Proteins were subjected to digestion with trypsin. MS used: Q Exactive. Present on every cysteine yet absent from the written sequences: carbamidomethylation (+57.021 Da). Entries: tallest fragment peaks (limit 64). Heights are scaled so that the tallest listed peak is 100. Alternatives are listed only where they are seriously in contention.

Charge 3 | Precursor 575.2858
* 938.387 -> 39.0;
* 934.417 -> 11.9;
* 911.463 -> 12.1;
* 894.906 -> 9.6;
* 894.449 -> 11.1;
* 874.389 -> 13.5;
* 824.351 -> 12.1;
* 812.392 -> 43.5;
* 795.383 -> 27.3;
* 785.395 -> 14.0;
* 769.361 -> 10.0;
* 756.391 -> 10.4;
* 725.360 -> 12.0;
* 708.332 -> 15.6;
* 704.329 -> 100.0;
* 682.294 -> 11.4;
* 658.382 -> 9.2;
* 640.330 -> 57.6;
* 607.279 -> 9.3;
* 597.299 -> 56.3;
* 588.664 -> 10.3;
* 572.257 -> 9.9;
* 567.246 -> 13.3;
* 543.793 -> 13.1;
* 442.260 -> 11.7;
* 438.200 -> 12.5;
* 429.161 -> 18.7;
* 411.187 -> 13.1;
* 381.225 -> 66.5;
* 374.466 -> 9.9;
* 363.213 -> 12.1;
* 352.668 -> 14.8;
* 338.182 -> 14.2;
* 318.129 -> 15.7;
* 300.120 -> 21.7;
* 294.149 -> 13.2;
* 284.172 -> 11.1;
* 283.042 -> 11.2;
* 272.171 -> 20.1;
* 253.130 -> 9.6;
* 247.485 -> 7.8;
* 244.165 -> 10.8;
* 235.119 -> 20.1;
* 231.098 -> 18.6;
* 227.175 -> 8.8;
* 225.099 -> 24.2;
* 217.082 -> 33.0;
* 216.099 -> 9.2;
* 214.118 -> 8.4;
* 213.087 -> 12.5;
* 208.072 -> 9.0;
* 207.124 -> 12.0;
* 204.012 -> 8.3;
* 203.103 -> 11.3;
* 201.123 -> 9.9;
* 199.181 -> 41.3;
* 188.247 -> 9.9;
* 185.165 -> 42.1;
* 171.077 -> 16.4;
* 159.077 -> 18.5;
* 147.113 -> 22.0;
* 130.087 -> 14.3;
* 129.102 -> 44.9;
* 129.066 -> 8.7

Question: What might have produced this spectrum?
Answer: LISHCTTVSQSEPHK
Confidence: very high, 99%
Could also be: nothing close

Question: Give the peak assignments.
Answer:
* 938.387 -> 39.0 [?];
* 934.417 -> 11.9 [?];
* 911.463 -> 12.1 [y8];
* 894.906 -> 9.6 [?];
* 894.449 -> 11.1 [b8-H2O];
* 874.389 -> 13.5 [?];
* 824.351 -> 12.1 [?];
* 812.392 -> 43.5 [y7];
* 795.383 -> 27.3 [b7-H2O];
* 785.395 -> 14.0 [?];
* 769.361 -> 10.0 [?];
* 756.391 -> 10.4 [?];
* 725.360 -> 12.0 [y6];
* 708.332 -> 15.6 [y6-NH3];
* 704.329 -> 100.0 [?];
* 682.294 -> 11.4 [?];
* 658.382 -> 9.2 [?];
* 640.330 -> 57.6 [?];
* 607.279 -> 9.3 [?];
* 597.299 -> 56.3 [y5];
* 588.664 -> 10.3 [?];
* 572.257 -> 9.9 [?];
* 567.246 -> 13.3 [?];
* 543.793 -> 13.1 [?];
* 442.260 -> 11.7 [?];
* 438.200 -> 12.5 [?];
* 429.161 -> 18.7 [?];
* 411.187 -> 13.1 [?];
* 381.225 -> 66.5 [y3];
* 374.466 -> 9.9 [?];
* 363.213 -> 12.1 [y3-H2O];
* 352.668 -> 14.8 [?];
* 338.182 -> 14.2 [int ISH];
* 318.129 -> 15.7 [?];
* 300.120 -> 21.7 [?];
* 294.149 -> 13.2 [?];
* 284.172 -> 11.1 [y2];
* 283.042 -> 11.2 [?];
* 272.171 -> 20.1 [?];
* 253.130 -> 9.6 [?];
* 247.485 -> 7.8 [?];
* 244.165 -> 10.8 [?];
* 235.119 -> 20.1 [?];
* 231.098 -> 18.6 [?];
* 227.175 -> 8.8 [b2];
* 225.099 -> 24.2 [?];
* 217.082 -> 33.0 [?];
* 216.099 -> 9.2 [?];
* 214.118 -> 8.4 [?];
* 213.087 -> 12.5 [?];
* 208.072 -> 9.0 [?];
* 207.124 -> 12.0 [?];
* 204.012 -> 8.3 [?];
* 203.103 -> 11.3 [?];
* 201.123 -> 9.9 [?];
* 199.181 -> 41.3 [a2];
* 188.247 -> 9.9 [?];
* 185.165 -> 42.1 [?];
* 171.077 -> 16.4 [?];
* 159.077 -> 18.5 [?];
* 147.113 -> 22.0 [y1];
* 130.087 -> 14.3 [y1-NH3];
* 129.102 -> 44.9 [y1-H2O];
* 129.066 -> 8.7 [?]
Apparently also in the isolation window: TDTEPPTDM[Oxidation]K [z=2] - 217.082 b2, 294.149 y2, 318.129 b3, 607.279 y5, 704.329 y6, 934.417 y8